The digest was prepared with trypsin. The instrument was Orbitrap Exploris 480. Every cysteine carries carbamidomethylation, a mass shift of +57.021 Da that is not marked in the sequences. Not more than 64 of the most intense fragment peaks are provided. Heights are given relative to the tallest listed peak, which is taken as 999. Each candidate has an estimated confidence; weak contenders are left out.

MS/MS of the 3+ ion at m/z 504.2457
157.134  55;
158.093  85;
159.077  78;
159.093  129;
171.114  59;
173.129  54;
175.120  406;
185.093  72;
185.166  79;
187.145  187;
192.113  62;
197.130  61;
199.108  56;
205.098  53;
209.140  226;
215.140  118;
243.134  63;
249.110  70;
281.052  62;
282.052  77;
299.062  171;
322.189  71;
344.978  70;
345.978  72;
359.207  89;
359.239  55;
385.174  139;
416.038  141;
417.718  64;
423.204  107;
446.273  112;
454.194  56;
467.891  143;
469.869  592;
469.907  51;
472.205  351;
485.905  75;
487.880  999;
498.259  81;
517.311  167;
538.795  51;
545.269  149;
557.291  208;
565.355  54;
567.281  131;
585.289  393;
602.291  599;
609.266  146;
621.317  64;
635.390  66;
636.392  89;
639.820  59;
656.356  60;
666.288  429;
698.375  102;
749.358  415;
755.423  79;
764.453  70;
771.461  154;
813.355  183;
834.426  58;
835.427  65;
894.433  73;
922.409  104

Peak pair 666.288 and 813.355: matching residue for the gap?
The residue matching the gap of 147.067 is phenylalanine (F), residue mass 147.068.

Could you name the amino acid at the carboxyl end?
Arginine, symbol R.

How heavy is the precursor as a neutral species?
The neutral mass is 1509.715 Da, from (m/z − 1.00728) × 3.

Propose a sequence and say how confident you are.
SPTGEIIFGGETM[Oxidation]R
Confidence: 0.99

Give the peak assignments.
158.093 [y1-NH3], 175.120 [y1], 185.093 [b2], 359.207 [y3-CH4SO], 385.174 [int PTGE], 423.204 [y3], 454.194 [b5-H2O], 472.205 [b5], 498.259 [int PTGEI], 545.269 [y5-CH4SO], 557.291 [a6], 567.281 [b6-H2O], 585.289 [b6], 602.291 [y6-CH4SO], 609.266 [y5], 666.288 [y6], 698.375 [b7], 749.358 [y7-CH4SO], 813.355 [y7]

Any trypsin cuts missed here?
The peptide contains none.

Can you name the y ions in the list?
y1, y3, y5, y6 and y7.

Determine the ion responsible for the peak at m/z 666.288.
At m/z 666.288: y6, corresponding to the last 6 residues (GGETMR), charge 1+.

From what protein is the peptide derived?
Photosystem II CP43 reaction center protein (psbC, P10898), residues 332 to 345.